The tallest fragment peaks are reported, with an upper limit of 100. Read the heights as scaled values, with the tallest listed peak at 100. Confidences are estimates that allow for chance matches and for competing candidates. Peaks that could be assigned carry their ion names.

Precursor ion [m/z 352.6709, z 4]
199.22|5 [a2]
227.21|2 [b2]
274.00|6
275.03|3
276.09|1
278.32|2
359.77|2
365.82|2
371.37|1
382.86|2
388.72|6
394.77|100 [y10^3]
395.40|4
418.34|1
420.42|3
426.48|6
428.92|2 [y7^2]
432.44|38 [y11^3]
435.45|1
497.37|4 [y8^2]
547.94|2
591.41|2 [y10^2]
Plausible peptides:
- IISTHDADHNER [99%]
Calculated monoisotopic mass: 1406.6539 Da; Error: +0.5 ppm; Bond coverage: 4 of 11; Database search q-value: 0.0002; Order not fixed by the main ion series: S3-T4, D6-R12

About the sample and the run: Sample conditions: organism: Bdellovibrio bacteriovorus; material: cells; extract: sucrose gradient top fraction (soluble cytosolic proteins); method: LTQ Orbitrap Velos, CID, 120 min stepped gradient. The protease here was trypsin. Fragmented by CID. Fragment masses are of low resolution, good to about 0.5 m/z.